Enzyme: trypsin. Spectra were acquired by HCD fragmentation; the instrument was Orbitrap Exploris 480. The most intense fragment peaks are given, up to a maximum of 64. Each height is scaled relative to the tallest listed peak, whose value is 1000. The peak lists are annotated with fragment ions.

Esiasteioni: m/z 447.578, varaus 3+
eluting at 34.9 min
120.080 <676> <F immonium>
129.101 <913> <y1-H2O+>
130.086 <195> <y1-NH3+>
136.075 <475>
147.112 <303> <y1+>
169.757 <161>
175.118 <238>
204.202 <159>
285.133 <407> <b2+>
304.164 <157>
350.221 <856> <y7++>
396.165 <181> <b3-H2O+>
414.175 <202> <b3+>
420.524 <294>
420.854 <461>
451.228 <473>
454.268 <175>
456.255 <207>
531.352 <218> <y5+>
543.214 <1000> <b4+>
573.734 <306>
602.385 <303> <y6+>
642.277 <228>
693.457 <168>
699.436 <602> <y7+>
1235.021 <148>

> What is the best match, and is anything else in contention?
HFEEVPAATLVK 99%

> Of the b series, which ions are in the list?
b2, b3 and b4.

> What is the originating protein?
AO13 ankyrin (unc-44, Q17343), residues 1606 to 1617.